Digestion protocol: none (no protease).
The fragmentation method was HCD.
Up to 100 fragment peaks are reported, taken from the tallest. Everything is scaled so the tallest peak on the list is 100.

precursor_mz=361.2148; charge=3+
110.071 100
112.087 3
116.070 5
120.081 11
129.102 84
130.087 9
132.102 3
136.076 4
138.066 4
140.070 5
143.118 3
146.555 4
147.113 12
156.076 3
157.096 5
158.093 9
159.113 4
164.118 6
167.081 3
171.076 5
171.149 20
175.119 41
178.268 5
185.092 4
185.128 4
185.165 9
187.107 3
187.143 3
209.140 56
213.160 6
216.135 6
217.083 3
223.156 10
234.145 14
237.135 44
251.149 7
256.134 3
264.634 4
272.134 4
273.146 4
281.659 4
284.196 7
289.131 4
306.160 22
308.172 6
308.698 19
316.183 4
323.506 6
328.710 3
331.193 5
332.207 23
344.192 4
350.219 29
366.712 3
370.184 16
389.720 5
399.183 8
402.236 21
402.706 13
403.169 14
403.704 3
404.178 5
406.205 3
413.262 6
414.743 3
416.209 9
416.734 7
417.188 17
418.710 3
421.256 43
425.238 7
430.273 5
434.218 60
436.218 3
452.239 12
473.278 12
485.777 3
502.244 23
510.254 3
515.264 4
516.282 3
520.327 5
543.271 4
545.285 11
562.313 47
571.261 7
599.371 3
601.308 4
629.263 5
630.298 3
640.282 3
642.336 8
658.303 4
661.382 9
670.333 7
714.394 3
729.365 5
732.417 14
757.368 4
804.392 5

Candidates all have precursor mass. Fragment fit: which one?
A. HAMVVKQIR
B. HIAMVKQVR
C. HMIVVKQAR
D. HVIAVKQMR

Select D (HVIAVKQMR). Matched fragment ions of the b and y series: 1 for A, 2 for B, 1 for C and 13 for D.

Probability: 99%
Peak annotations:
110.071: immonium H
112.087: immonium R-NH3
158.093: y1-NH3
175.119: y1
185.128: internal IA
185.165: internal VI-CO
209.140: a2
213.160: internal VI
237.135: b2
273.146: y4-NH3 2+
281.659: y4 2+
284.196: internal VIA
289.131: y2-NH3
306.160: y2
331.193: y5 2+
332.207: b3-H2O
350.219: b3
366.712: y6 2+
414.743: y7-NH3 2+
416.209: y3-H2O
417.188: y3-NH3
421.256: b4
434.218: y3
520.327: b5
545.285: y4-NH3
562.313: y4
661.382: y5
732.417: y6